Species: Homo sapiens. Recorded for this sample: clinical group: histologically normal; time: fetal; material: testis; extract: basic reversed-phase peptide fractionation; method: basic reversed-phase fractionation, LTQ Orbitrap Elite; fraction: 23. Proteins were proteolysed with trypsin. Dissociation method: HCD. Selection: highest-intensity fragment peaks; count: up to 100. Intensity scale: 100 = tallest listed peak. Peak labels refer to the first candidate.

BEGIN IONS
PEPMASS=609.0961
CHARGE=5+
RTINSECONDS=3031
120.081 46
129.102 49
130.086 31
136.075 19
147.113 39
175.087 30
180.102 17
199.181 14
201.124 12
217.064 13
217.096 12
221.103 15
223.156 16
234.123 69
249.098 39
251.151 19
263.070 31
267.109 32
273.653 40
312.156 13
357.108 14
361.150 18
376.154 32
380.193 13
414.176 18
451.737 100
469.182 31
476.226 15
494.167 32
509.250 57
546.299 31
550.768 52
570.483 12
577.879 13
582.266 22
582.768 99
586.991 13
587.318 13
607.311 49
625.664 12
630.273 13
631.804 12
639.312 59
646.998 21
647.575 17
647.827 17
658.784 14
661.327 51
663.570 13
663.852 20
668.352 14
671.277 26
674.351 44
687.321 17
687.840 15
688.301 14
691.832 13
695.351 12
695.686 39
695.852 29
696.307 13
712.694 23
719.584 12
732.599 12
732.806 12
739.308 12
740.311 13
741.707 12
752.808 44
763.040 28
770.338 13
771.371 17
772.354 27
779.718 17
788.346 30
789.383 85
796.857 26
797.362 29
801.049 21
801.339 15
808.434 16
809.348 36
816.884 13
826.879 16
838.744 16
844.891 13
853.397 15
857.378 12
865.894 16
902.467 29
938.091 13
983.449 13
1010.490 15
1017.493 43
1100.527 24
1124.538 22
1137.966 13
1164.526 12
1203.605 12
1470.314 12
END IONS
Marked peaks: {"147.11": "y1 +K", "546.30": "y4 +RNE", "273.65": "y4 2+", "661.33": "y5 +D", "789.38": "y6 +Q", "902.47": "y7 +L", "451.74": "y7 2+", "1017.49": "y8 +D", "509.25": "y8 2+", "1164.53": "y9 +M[+15.9949]", "582.77": "y9 2+", "639.31": "y10 2+ +L", "695.85": "y11 2+ +L", "695.69": "y16 3+", "1100.53": "y17 2+ +D", "763.04": "y18 3+ +S", "801.05": "y19 3+ +N", "838.74": "y20 3+ +L", "688.30": "b11 2+", "129.10": "y1-H2O", "130.09": "y1-NH3", "771.37": "y6-H2O", "772.35": "y6-NH3", "550.77": "y9-CH4SO 2+", "607.31": "y10-CH4SO 2+", "663.85": "y11-CH4SO 2+", "234.12": "a2", "223.16": "internal HL-CO", "249.10": "internal EH-H2O", "251.15": "internal HL", "263.07": "internal M[+15.9949]D", "267.11": "internal EH", "376.15": "internal LM[+15.9949]D", "380.19": "internal EHL", "414.18": "internal FEH", "582.27": "internal FDRY", "120.08": "immonium F", "136.08": "immonium Y"}
Candidates: {"NFEHLNSDFDRYLLLM[+15.9949]DLQDRNEK": "high, 99%"}
PTMs: oxidation on M16 | Theoretical neutral mass: 3040.4349 Da | Mass error: +3.0 ppm | Share of listed intensity explained: 57% | Observed mass: 3040.444 Da